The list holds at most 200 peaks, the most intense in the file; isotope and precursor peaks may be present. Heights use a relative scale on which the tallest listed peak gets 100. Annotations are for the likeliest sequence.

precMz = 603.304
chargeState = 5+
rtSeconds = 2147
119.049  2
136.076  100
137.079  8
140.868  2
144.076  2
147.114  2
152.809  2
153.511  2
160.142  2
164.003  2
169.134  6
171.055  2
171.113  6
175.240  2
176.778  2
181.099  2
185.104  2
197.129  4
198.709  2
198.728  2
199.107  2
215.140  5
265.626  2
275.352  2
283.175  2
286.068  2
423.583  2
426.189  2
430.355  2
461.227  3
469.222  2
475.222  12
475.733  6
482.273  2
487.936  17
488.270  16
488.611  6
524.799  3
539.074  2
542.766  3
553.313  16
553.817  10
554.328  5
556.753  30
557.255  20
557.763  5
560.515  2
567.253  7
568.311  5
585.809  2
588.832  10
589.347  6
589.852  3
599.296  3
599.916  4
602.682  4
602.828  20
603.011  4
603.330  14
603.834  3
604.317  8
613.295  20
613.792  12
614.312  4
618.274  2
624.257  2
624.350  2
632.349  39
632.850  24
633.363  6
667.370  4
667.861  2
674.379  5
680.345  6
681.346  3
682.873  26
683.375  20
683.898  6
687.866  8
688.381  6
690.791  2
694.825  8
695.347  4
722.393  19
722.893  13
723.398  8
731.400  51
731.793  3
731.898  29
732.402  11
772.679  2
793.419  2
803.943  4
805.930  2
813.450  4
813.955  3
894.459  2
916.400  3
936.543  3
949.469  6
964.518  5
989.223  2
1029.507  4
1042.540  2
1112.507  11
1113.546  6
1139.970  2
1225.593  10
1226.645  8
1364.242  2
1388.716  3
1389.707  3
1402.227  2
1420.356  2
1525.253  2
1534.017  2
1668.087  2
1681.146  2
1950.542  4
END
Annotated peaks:
- imm. Y, 136.076
- imm. Y M+1, 137.079
- y1, 147.114
- a2, 169.134
- internal-PT-CO, 171.113
- internal-PT-H2O, 181.099
- b2, 197.129
- internal-PT, 199.107
- y6+++, 283.175
- b9++, 475.222
- y14+++, 487.936
- y14+++ M+1, 488.270
- y9++, 524.799
- y10++, 553.313
- y10++ M+1, 553.817
- b10++, 556.753
- b10++ M+1, 557.255
- y11++, 588.832
- b11++, 613.295
- b11++ M+1, 613.792
- y12++, 632.349
- y12++ M+1, 632.850
- y13++, 682.873
- y13++ M+1, 683.375
- b12++, 694.825
- y14-H2O++, 722.393
- y14-H2O++ M+1, 722.893
- y14-H2O++ M+2, 723.398
- y14++, 731.400
- y14++ M+1, 731.898
- y14++ M+2, 732.402
- y16++, 894.459
- b10, 1112.507
- b11, 1225.593
Ranking:
- PVSAEDHNVYIYYPTSAGGGSQRLFRK (0.99)
Modifications: none; Molecular formula: C135H202N38O41; Calculated monoisotopic mass: 3011.4890 Da; Share of listed intensity explained: 65%; Residues the ladder does not order: P1-V2, S3-V9, G19-S21, Q22-R26

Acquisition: Source organism: Homo sapiens. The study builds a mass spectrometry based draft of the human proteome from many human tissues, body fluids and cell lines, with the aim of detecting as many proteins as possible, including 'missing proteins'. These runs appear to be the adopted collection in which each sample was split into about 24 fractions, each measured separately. The proteins had been digested by trypsin. Peptides were fragmented with HCD.